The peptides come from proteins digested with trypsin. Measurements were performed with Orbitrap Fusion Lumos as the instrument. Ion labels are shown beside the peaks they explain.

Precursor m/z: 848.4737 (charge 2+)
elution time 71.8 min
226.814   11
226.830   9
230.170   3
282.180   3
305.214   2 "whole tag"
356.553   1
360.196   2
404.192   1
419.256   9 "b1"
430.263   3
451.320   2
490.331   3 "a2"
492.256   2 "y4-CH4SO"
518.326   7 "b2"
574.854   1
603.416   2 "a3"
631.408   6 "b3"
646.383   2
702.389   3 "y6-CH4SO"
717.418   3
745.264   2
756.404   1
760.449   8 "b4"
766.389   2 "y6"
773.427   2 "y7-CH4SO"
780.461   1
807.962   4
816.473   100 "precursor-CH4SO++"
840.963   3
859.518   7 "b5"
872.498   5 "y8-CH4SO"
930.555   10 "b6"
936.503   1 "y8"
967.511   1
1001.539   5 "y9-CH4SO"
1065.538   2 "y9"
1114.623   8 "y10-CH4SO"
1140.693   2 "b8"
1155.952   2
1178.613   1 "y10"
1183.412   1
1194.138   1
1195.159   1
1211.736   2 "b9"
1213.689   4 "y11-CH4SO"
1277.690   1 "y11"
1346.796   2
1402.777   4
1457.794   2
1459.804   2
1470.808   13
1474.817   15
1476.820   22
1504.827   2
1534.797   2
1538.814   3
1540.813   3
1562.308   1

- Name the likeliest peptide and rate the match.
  {"[TMTpro]-NVIEVAPLAYM[Oxidation]R": "confident"}